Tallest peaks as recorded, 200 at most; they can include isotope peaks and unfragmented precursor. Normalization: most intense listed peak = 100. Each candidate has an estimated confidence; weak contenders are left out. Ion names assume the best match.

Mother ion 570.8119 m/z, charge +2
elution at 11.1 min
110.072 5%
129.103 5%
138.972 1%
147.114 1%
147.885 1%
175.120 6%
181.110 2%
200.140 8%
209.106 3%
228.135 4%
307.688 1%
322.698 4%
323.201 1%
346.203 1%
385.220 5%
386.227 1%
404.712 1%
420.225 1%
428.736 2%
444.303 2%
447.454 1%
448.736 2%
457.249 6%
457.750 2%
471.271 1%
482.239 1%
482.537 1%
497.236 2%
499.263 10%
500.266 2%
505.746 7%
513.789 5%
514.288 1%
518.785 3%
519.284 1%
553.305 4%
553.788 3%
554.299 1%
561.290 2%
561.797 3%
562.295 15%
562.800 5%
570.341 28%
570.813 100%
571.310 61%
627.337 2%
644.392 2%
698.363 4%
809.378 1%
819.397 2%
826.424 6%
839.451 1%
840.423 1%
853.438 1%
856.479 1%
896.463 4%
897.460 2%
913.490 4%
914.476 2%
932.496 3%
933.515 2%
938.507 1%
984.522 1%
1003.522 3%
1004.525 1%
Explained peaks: precursor(2+) at 570.813 | precursor(2+) M+1 at 571.310 | precursor-NH3(2+) at 562.295 | a(2) at 200.140 | y(8)(2+) at 457.249 | y(1) at 175.120 | precursor-NH3(2+) M+1 at 562.800 | y(9)(2+) at 513.789 | y(8)-NH3 at 896.463 | y(5)(2+) at 322.698 | y(8) at 913.490 | b(2) at 228.135 | precursor-H2O(2+) at 561.797 | y(5) at 644.392 | b(5) at 497.236 | y(8)(2+) M+1 at 457.750 | y(3) at 444.303 | y(7)(2+) at 428.736 | y(8)-NH3 M+1 at 897.460 | y(8)-NH3(2+) at 448.736 | y(9)(2+) M+1 at 514.288 | y(7)-NH3 at 839.451 | y(7) at 856.479 | y(7)-NH3(2+) at 420.225 | y(5)(2+) M+1 at 323.201
What it could be:
* NLGPDAERLR, confident
Chemical formula: C47H81N17O16; Error: +4.0 ppm; Protein: 4Fe-4S ferredoxin, iron-sulphur binding, conserved site (DEACI_1303, A0A8S0X498); Taxon: Acididesulfobacillus acetoxydans; Order not shown by the fragments: P4-D5, A6-E7, R8-L9

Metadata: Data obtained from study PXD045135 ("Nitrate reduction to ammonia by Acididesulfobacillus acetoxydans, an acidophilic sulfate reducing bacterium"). Species sampled: Acididesulfobacillus acetoxydans. Digestion was done with trypsin. MS/MS on Orbitrap Exploris 480, fragmentation by HCD.